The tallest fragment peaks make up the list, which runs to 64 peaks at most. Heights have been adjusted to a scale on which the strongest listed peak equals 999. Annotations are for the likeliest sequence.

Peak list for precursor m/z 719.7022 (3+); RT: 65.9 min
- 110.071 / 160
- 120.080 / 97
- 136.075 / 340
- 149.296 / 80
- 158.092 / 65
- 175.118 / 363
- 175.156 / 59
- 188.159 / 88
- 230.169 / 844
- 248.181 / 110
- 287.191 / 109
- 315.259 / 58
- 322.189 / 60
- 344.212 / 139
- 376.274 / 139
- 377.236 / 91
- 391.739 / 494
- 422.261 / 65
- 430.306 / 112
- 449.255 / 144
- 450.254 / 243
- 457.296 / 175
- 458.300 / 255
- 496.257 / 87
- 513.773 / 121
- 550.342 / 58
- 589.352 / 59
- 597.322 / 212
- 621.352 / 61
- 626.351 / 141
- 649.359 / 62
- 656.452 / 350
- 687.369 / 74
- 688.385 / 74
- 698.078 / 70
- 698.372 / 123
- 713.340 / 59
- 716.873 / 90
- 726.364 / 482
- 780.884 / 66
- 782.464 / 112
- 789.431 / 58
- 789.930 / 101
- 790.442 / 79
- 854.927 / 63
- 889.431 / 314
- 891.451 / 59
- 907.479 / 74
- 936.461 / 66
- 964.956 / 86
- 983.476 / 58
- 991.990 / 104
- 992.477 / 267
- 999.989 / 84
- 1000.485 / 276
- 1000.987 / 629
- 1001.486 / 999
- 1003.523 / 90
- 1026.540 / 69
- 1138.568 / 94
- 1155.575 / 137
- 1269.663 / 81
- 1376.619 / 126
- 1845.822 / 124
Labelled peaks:
175.118,y(1)
782.464,y(4)
391.739,y(4)++
449.255,y(5)++
1026.540,y(6)
513.773,y(6)++
1155.575,y(7)
780.884,y(10)++
287.191,b(1)
450.254,b(2)
597.322,b(3)
726.364,b(4)
889.431,b(5)
991.990,b(12)++
158.092,y(1)-NH3
983.476,b(12)-NH3++
422.261,a(2)
698.372,a(4)
120.080,F immonium
136.075,Y immonium
230.169,cleaved tag
Top hit: [+229.1629]-GYFEYIEEDK[+229.1629]YSR
Match confidence: 99%
Elemental formula: C94[13C]8H147N19[15N]2O30 | Calculated mass: 2156.0832 Da | Matched intensity: 43% | Cleavages seen: 10 of 12 | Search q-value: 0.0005 | From protein: Heterogeneous nuclear ribonucleoprotein U (Hnrnpu, Q3TWN5) | Protein positions: 232-244 | Species: Mus musculus | Order taken from the database: K10-S12

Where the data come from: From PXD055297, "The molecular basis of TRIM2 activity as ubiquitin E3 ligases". The study's record names Homo sapiens and Mus musculus. Conditions of this sample: method: TMT isobaric labelling, high pH reversed-phase fractionation, nanoLC-MS/MS DDA; fraction: fraction 11. Proteins were cut into peptides with trypsin. The spectra were recorded with HCD fragmentation.